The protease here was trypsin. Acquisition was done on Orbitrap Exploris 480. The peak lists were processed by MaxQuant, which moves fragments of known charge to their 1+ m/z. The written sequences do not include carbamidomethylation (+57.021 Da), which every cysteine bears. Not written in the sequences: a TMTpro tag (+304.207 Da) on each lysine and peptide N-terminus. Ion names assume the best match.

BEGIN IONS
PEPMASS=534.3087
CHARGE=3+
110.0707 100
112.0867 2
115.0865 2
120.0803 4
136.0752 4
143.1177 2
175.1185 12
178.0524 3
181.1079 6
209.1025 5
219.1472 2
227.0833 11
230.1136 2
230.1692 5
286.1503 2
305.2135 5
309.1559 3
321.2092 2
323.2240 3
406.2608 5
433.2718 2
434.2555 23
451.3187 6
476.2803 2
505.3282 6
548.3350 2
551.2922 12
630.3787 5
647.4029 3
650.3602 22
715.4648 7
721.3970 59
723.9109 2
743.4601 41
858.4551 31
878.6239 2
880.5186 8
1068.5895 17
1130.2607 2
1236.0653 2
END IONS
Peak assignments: 175.1185 (y1), 551.2922 (y4), 650.3602 (y5), 721.3970 (y6), 858.4551 (y7), 1068.5895 (y9), 434.2555 (b1), 630.3787 (b3), 743.4601 (b4), 880.5186 (b5), 476.2803 (b6^2), 286.1503 (y2-NH3), 406.2608 (a1), 505.3282 (a2), 715.4648 (a4), 181.1079 (internal-HA-CO), 209.1025 (internal-HA), 230.1136 (internal-TQ), 110.0707 (imm. H), 112.0867 (imm. R-NH3), 120.0803 (imm. F), 305.2135 (whole tag)
Call: EVPLHAVFTQR
Conf.: 99%
Modified residues: only the fixed ones; Chemical formula: C67[13C]7H118N18[15N]2O19; Calculated mass: 1599.9058 Da; Intensity explained: 87%; Backbone bonds with an ion: 8 of 10; Neutral mass: 1599.904 Da; Stretches of unproven order: F8-Q10